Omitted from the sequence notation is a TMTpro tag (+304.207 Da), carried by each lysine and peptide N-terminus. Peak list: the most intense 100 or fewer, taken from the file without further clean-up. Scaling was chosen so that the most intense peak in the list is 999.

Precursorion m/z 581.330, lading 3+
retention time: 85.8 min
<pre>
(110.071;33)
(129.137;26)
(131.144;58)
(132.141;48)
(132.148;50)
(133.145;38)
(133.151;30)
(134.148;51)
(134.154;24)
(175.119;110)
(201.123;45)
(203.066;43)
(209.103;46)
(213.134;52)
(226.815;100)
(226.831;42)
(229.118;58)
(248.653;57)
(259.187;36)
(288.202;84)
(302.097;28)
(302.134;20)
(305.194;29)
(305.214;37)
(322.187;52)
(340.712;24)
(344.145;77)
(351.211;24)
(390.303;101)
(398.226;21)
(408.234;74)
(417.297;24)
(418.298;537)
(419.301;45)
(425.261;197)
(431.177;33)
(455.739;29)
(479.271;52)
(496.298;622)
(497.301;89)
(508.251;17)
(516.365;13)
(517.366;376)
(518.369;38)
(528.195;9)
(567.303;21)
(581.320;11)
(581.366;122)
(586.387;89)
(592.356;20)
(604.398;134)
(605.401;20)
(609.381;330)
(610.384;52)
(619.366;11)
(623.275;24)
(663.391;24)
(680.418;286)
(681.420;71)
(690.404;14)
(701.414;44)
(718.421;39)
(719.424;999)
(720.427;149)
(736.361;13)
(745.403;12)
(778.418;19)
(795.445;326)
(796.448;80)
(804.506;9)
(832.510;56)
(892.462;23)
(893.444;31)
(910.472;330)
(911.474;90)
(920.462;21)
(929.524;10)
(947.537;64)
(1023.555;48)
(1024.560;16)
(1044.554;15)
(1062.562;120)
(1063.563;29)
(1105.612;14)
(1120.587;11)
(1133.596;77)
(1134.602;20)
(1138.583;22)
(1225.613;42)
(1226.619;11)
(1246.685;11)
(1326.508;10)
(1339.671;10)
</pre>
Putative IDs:
#1 IVSDLDDAIAHIR (secure, 99%)
PTMs: only the fixed ones
Formula: C70[13C]7H129N19[15N]2O24
Share of listed intensity explained: 92%
Precursor neutral mass: 1740.968 Da
Order not fixed by the main ion series: none
Peaks accounted for: 719.424 (b_4), 496.298 (y_4), 418.298 (b_1), 517.366 (b_2), 609.381 (y_5), 910.472 (y_8), 795.445 (y_7), 680.418 (y_6), 425.261 (y_3), 720.427 (b_4 13C), 604.398 (b_3), 1062.562 (b_7), 175.119 (y_1), 390.303 (a_1), 911.474 (y_8 13C), 586.387 (b_3-H2O), 497.301 (y_4 13C), 288.202 (y_2), 796.448 (y_7 13C), 1133.596 (b_8), 344.145 (DLD internal), 408.234 (y_3-NH3), 681.420 (y_6 13C), 947.537 (b_6), 229.118 (DL internal), 131.144 (tag reporter), 248.653 (y_4++), 832.510 (b_5), 610.384 (y_5 13C), 479.271 (y_4-NH3), 322.187 (IAH internal), 213.134 (y_3++), 134.148 (tag reporter), 132.148 (tag reporter), 1023.555 (y_9), 132.141 (tag reporter), 209.103 (AH internal), 201.123 (DL-CO internal), 419.301 (b_1 13C), 701.414 (b_4-H2O), 203.066 (SD internal), 1225.613 (y_11), 133.145 (tag reporter), 518.369 (b_2 13C), 305.214 (whole tag), 110.071 (imm. H), 431.177 (SDLD internal), 893.444 (y_8-NH3), 133.151 (tag reporter), 455.739 (y_8++), 305.194 (y_5++), 1063.563 (b_7 13C), 302.097 (DDA internal), 129.137 (tag reporter), 134.154 (tag reporter), 663.391 (y_6-NH3), 340.712 (y_6++), 892.462 (y_8-H2O), 1138.583 (y_10), 398.226 (y_7++), 1134.602 (b_8 13C), 302.134 (VSD internal), 592.356 (y_5-NH3), 605.401 (b_3 13C), 778.418 (y_7-NH3), 1024.560 (y_9 13C), 1044.554 (b_7-H2O), 1246.685 (b_9), 1226.619 (y_11 13C), 929.524 (b_6-H2O)

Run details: The enzyme used for digestion was trypsin. Note that the instrument was Orbitrap Fusion Lumos.